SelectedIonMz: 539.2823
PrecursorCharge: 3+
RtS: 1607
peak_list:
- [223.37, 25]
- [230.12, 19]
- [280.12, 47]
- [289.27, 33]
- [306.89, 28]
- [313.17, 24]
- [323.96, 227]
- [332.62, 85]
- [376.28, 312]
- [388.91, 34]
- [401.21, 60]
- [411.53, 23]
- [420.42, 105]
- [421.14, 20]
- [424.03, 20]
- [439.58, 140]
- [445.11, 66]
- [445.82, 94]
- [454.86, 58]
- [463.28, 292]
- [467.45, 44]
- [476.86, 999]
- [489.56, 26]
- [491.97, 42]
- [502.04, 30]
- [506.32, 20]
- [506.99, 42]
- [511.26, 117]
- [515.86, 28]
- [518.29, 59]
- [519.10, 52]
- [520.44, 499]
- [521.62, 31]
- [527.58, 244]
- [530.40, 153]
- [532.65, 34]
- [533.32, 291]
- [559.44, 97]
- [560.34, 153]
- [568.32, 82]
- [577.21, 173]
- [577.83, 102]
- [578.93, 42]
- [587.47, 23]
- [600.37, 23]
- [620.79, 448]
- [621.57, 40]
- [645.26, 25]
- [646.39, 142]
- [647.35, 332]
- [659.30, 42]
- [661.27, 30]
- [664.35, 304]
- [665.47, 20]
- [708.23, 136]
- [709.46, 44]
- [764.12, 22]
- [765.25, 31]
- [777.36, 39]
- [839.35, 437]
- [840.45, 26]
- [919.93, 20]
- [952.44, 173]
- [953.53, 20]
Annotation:
* 376.28 = y1
* 463.28 = y2
* 664.35 = y4
* 332.62 = y4++
* 777.36 = y5
* 454.86 = y6++
* 708.23 = b6
* 839.35 = b7
* 420.42 = b7++
* 952.44 = b8
* 476.86 = b8++
* 520.44 = b9++
* 620.79 = b11++
* 560.34 = y3-NH3
* 646.39 = y4-H2O
* 647.35 = y4-NH3
* 445.82 = y6-H2O++
* 511.26 = b9-H2O++
* 568.32 = b10-H2O++
* 577.21 = b10++ or y3
* 533.32 = precursor-H2O+++
* 665.47 = y4 isotope
* 840.45 = b7 isotope
* 953.53 = b8 isotope
Peptide: HQEALEMISNSK(tmt)
Match confidence: very high, 99%
Mods: a TMT 6/10/11-plex tag on K12; Calculated monoisotopic mass: 1614.8238 Da; Mass error: +0.8 ppm; Share of listed intensity explained: 72%; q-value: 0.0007; Residues the ladder does not order: H1-E6

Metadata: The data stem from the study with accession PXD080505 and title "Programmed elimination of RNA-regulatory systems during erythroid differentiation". The study's record names Homo sapiens and Mus musculus. The sample: material: sorted blood reticulocytes; method: TMT multiplexed, SPS-MS3 with FAIMS; fraction: BPRP fraction 10. The protease here was trypsin. For these spectra the fragmentation method was CID. The fragment scans are low resolution (about ±0.5 m/z).